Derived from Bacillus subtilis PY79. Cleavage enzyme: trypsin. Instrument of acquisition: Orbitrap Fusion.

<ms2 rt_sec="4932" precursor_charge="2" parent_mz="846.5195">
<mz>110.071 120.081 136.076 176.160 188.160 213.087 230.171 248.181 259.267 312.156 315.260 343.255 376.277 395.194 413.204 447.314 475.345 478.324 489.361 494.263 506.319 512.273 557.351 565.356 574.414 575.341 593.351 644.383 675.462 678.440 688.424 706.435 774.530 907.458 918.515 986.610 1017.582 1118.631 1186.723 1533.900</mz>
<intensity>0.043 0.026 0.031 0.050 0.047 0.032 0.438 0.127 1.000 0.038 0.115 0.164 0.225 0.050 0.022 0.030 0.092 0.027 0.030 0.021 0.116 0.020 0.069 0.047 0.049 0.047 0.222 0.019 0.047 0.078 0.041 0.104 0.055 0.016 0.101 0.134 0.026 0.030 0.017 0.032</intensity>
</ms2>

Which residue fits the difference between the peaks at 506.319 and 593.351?
That is a gap of 87.032, so it matches serine (S) (residue mass 87.032).

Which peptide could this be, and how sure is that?
1. [+229.1629]-LYSLPN[+0.9840]VTVVK[+229.1629] - 98%

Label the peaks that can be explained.
m/z 230.171: intact tag
m/z 376.277: y1
m/z 593.351: b3
m/z 343.255: b1
m/z 986.610: y7
m/z 506.319: b2
m/z 315.260: a1
m/z 706.435: b4
m/z 918.515: b6
m/z 475.345: y2
m/z 678.440: a4
m/z 774.530: y5
m/z 574.414: y3
m/z 675.462: y4
m/z 565.356: a3
m/z 575.341: b3-H2O
m/z 688.424: b4-H2O
m/z 312.156: internal PN[+0.9840]V
m/z 213.087: internal PN[+0.9840]
m/z 136.076: imm Y
m/z 1118.631: b8
m/z 478.324: a2
m/z 1017.582: b7
m/z 413.204: internal SLPN[+0.9840]
m/z 512.273: internal PN[+0.9840]VTV
m/z 1186.723: y9

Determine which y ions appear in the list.
y1, y2, y3, y4, y5, y7 and y9.

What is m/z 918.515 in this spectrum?
For m/z 918.515, the assignment is b6: the first 6 residues (LYSLPN), charge 1+.

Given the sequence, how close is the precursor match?
m/z (calc) = 846.5210; error = -1.8 ppm.

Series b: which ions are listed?
b1, b2, b3, b4, b6, b7 and b8.